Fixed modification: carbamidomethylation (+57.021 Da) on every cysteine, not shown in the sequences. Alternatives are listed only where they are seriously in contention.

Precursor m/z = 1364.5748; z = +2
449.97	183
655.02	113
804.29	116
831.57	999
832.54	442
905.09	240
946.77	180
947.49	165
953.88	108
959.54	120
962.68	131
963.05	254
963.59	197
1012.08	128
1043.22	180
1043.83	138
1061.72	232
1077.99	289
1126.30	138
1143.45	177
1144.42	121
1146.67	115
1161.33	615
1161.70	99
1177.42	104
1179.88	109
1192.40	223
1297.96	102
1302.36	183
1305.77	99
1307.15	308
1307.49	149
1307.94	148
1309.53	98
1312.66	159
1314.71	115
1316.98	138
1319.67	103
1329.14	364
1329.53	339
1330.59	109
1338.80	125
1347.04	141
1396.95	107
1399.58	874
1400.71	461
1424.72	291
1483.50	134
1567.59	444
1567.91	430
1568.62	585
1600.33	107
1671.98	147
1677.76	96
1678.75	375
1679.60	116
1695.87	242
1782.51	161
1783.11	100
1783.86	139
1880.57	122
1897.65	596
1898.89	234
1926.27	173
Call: DGGDGGDDDTKQPAPGPSDDGSSNPLTR, good
Mods: none; Molecular formula: C107H166N34O50; Precursor error: -5.2 ppm; Explained intensity: 54%; Source protein: Peroxisomal membrane protein MPV17 (AB1Y20_000207, A0AB34K7J3); Location: 71-98; Species: Prymnesium parvum; Neutral mass: 2727.135 Da; Residues whose order the peaks leave open: G2-D4, G5-D7, P13-A14, P17-D19, G21-R28
Matched peaks: {"831.57": "y8", "1302.36": "y13", "1399.58": "y14", "1567.59": "y16", "1695.87": "y17", "963.05": "y19++", "1077.99": "y21++", "1192.40": "y24++", "1307.15": "y27++", "804.29": "b9", "905.09": "b10", "1161.33": "b12", "1329.53": "b14", "1483.50": "b16", "1782.51": "b19", "1897.65": "b20", "1677.76": "y17-H2O", "1678.75": "y17-NH3", "1143.45": "b12-H2O", "1880.57": "b20-NH3", "832.54": "y8 iso1", "1330.59": "b14 iso1", "1400.71": "y14 iso1", "1679.60": "y17-NH3 iso1"}

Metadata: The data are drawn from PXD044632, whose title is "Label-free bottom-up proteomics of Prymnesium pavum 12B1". Sample from Prymnesium parvum. Experimental condition: strain: 12B1; material: lyophilized cell pellet; extract: tryptic peptides (urea/SDS lysate). The protein sample was treated with trypsin for digestion. Run on Orbitrap Fusion, fragmented with CID. Low-resolution MS/MS; allow 0.5 m/z on fragment masses.